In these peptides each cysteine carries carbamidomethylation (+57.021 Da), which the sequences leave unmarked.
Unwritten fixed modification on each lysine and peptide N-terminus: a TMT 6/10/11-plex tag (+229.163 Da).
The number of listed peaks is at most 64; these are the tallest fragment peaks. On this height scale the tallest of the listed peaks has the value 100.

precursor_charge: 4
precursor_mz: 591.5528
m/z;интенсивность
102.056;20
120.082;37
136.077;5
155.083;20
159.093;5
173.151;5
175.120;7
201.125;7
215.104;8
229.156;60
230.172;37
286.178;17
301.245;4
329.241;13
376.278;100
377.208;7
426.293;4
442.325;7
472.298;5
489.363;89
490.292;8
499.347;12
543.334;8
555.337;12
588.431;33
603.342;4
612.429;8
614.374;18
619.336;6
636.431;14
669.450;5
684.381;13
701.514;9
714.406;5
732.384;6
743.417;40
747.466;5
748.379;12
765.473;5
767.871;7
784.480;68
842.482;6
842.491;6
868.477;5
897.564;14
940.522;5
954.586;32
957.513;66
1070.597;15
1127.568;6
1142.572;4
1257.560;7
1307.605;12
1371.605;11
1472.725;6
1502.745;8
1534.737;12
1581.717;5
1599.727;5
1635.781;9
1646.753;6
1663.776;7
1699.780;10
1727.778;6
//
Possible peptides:
#1 M[Oxidation]LEEIGSVDNINEFIK, carrying a calcium ion in place of two protons (+37.947 Da) at an undetermined site (prob. 90%)
From protein: Citrate synthase (cisY, Q0K8G2)
Peaks accounted for:
y1 376.28
y2 489.36
y3 636.43
y4 765.47
y11 1502.75
b1 377.21
b2 490.29
b3 619.34
b4 748.38
b9 1257.56
b10 1371.61
b13 1727.78
y4-H2O 747.47
b2-CH4SO 426.29
b3-CH4SO 555.34
b4-CH4SO 684.38
b10-CH4SO 1307.61
b12-CH4SO 1534.74
b12-NH3 1581.72
b13-CH4SO 1663.78
a13 1699.78
immonium E 102.06
immonium F 120.08
whole tag 230.17

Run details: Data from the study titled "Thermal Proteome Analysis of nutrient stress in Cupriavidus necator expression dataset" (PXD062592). Organism: Cupriavidus necator H16. Experimental condition: strain: H16; material: cells. Cleavage enzyme: trypsin. Instrument for these spectra: Q Exactive. Multiply charged fragments may be listed at their singly charged m/z, since the data were charge-deconvoluted.